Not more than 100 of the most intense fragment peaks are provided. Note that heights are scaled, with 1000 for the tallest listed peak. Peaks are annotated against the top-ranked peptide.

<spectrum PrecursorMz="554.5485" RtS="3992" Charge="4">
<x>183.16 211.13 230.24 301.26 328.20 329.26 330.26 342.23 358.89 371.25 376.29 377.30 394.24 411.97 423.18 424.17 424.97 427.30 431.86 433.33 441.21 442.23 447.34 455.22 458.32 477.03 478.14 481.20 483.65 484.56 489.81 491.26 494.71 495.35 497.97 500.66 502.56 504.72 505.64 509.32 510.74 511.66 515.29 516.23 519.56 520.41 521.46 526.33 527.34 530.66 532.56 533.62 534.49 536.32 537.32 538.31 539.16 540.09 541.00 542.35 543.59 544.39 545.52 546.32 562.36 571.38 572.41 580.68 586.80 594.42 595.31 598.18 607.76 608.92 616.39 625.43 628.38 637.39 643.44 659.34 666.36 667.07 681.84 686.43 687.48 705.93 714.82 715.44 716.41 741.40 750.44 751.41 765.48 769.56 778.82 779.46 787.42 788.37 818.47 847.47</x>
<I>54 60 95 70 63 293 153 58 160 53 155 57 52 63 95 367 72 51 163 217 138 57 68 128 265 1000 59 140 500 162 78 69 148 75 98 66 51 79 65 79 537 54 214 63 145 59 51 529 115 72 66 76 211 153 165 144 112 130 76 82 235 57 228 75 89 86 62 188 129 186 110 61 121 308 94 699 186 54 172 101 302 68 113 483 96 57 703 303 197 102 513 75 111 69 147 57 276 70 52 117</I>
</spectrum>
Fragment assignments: 714.82 is b13(2+) or y15(2+), 625.43 is y20(3+), 750.44 is b14(2+), 787.42 is y8, 458.32 is b2, 515.29 is y4, 716.41 is y7, 358.89 is y7(2+), 659.34 is y6, 516.23 is y4 iso1, 342.23 is y3-NH3
Shortlist:
1. [TMT6plex]-LDSSVGTPGQASVAGGSRSPR: 99%
Mods: a TMT 6/10/11-plex tag on the N-terminus; Molecular formula: C88[13C]4H156N29[15N]O33; Calculated monoisotopic mass: 2214.1556 Da; Mass error: +4.2 ppm; Share of listed intensity explained: 20%; Cleavages seen: 6 of 20; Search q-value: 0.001; Taxon: Mus musculus; Stretches of unproven order: S3-V13, G16-S17, R18-R21

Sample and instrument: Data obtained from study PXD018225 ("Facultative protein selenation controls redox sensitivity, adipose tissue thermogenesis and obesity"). In terms of species, the sample is from Mus musculus. Protease for the digest: trypsin. The instrument was LTQ Orbitrap Velos, and the fragmentation method was CID. The fragment scans are low resolution (about ±0.5 m/z).